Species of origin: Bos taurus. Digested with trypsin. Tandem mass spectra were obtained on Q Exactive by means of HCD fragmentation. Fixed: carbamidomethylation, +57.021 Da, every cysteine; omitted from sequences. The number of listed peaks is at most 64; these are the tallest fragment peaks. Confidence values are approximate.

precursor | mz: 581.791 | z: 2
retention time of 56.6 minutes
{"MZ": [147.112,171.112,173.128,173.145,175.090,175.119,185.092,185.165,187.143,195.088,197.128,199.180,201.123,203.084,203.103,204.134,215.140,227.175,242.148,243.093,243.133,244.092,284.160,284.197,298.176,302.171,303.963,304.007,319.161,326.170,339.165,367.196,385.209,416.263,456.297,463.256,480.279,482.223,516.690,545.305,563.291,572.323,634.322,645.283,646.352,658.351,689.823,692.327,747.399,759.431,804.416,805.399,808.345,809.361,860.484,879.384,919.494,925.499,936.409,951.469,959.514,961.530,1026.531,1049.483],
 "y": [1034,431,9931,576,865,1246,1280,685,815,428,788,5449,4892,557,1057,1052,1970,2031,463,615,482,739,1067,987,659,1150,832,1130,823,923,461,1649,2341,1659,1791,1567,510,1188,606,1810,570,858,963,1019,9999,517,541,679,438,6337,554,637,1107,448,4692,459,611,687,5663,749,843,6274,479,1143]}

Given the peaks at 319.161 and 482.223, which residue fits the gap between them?
Delta = 163.062; match: tyrosine (Y) (residue mass 163.063).

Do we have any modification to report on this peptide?
No reportable modification.

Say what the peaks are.
y1 +K (147.11), y2 +G (204.13), y3 +D (319.16), y4 +Y (482.22), y5 +Y (645.28), y6 +Y (808.35), y7 +A (879.38), y8 +G (936.41), y9 +L (1049.48), b2 +LL (227.18), b3 +G (284.20), a2 (199.18), internal-LGA (242.15)

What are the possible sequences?
LLGAYYYDGK
Match probability: 99%
Close rivals: none
Likely also present: SLTTITELQR [z=2] - y1 (175.12), b2 (201.12), b3 (302.17), y3 (416.26), y4 (545.31), y5 (646.35), y6 (759.43), y7 (860.48), y8 (961.53)